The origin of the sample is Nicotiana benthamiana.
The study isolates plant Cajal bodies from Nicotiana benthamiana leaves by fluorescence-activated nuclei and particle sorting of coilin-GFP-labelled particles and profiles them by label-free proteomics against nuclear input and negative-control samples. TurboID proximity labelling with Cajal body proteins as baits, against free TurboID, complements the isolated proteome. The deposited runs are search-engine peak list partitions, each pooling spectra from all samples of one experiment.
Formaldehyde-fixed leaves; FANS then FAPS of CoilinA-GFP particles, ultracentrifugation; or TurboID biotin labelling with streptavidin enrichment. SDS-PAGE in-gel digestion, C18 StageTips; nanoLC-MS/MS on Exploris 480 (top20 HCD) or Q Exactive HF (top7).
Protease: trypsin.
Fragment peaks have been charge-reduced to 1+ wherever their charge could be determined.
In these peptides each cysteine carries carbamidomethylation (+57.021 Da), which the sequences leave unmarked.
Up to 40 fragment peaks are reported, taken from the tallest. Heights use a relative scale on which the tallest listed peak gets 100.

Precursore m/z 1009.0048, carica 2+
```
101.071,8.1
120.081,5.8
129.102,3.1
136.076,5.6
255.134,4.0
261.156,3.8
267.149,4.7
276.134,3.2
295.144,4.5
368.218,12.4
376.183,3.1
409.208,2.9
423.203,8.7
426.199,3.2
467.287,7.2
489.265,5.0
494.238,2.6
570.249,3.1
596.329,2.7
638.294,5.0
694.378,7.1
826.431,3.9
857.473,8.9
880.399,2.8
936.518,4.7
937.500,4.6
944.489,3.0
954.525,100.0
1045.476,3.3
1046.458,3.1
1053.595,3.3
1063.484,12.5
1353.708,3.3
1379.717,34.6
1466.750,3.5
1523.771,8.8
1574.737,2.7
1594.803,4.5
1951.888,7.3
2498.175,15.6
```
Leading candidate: FFQAGSPDNVPPGTIIDNK, high, 99%
Chemical formula: C91H137N23O29
Calculated monoisotopic mass: 2015.9953 Da
Mass error: -0.1 ppm
Matched intensity: 75%
Backbone bonds with an ion: 11 of 18
Observed mass: 2015.995 Da
Order not shown by the fragments: P7-N9, P12-I15, N18-K19
Peak assignments: y9 = 954.525, y13 = 1379.717, b10 = 1063.484, y8 = 857.473, y15 = 1523.771, b3 = 423.203, immonium Q = 101.071, immonium F = 120.081, b6 = 638.294, y4 = 489.265, y9-H2O = 936.518, a2 = 267.149, y9-NH3 = 937.500, y16 = 1594.803, b2 = 295.144, y2 = 261.156, y14 = 1466.750, b10-H2O = 1045.476, y10 = 1053.595, int FQ = 276.134, int PDNV = 426.199, y1-H2O = 129.102, b10-NH3 = 1046.458, y3 = 376.183, b4 = 494.238